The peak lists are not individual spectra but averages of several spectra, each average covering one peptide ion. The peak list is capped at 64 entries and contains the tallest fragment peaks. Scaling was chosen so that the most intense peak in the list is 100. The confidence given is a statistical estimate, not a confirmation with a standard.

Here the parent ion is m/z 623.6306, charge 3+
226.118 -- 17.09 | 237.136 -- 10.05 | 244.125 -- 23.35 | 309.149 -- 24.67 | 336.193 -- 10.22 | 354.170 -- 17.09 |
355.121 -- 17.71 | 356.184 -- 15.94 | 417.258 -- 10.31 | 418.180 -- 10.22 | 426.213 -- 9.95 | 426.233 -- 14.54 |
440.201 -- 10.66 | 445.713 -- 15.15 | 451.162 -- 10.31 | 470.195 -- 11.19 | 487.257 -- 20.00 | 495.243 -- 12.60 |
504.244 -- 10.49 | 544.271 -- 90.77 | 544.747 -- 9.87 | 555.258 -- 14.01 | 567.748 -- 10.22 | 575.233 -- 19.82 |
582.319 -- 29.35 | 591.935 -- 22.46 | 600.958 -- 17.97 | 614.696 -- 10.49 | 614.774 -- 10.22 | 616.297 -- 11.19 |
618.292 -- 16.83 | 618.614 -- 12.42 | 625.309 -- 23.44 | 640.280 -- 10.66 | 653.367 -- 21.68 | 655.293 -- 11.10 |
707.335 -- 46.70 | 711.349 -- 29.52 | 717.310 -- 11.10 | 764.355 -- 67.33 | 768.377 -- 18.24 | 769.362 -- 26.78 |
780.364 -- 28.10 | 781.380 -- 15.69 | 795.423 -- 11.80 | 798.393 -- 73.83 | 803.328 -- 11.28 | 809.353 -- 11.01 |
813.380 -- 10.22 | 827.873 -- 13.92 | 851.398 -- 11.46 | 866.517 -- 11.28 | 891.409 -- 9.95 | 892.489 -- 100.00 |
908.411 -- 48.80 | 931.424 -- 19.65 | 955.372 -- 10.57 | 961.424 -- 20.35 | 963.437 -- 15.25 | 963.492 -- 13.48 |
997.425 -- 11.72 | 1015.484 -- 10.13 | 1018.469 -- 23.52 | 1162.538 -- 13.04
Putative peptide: KPQVEESYGSGYGSRPQ
Probability correct: 99%
Alternatives: none
Modifications: none | Cleavages seen: 10 of 16 | Residues whose order the peaks leave open: K1-E5, S14-R15, P16-Q17
Peak labels: y5 at 544.271 | b7 at 798.393 | y7 at 764.355 | y9 at 908.411 | y6 at 707.335 | b6 at 711.349 | b5 at 582.319 | b7-H2O at 780.364 | b9 at 1018.469 | y2 at 244.125 | b8 at 961.424 | y4 at 487.257 | y2-H2O at 226.118 | y6(2+) at 354.170 | b6(2+) at 356.184 | b7-NH3 at 781.380 | y9-H2O(2+) at 445.713 | b11 at 1162.538 | y8 at 851.398 | b3-H2O at 336.193 | b15(2+) at 813.380 | y8(2+) at 426.213 | y9-NH3 at 891.409 | b10-NH3(2+) at 544.747

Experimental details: The sample material stems from Zea mays. Peptide fragmentation: CID.